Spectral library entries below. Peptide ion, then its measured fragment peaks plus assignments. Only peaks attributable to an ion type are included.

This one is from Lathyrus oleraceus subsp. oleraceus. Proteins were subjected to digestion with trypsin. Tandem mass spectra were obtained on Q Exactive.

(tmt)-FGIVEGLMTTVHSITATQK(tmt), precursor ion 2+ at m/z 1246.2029
110.072;162 H immonium, 207.088;27 int HS-H2O, 225.098;87 int HS
230.170;1000 cleaved tag, 237.135;28 int VH, 286.140;23 int VEG
300.156;20 int EGL, 320.172;18 int TVH-H2O, 338.182;51 int TVH
349.244;157 a1, 376.276;286 y1, 377.239;282 b1
403.203;19 int GLMT, 406.266;38 a2, 434.260;752 b2
439.231;18 int TTVH, 486.324;20 y2-H2O, 487.307;52 y2-NH3
504.335;193 y2, 519.350;504 a3, 547.344;763 b3
605.382;292 y3, 618.418;105 a4, 646.413;425 b4
676.419;221 y4, 747.461;92 a5, 759.457;33 y5-H2O
775.456;415 b5, 777.467;309 y5, 832.477;520 b6
890.552;122 y6, 917.567;187 a7, 945.561;395 b7
959.572;28 y7-H2O, 960.557;19 y7-NH3, 977.584;266 y7
1076.602;234 b8, 1096.632;59 y8-H2O, 1114.644;219 y8
1159.639;60 b9-H2O, 1177.652;135 b9, 1213.713;75 y9
1250.699;26 a10, 1260.685;205 b10-H2O, 1278.695;92 b10
1314.764;45 y10, 1359.755;138 b11-H2O, 1377.770;63 b11
1397.797;25 y11-H2O, 1415.807;40 y11, 1514.831;112 b12
1546.844;49 y12, 1573.863;26 a13, 1583.844;75 b13-H2O
1601.855;105 b13, 1696.936;22 b14-H2O, 1716.940;17 y14
2491.398;140 prec
Assignment confidence: confident, 99%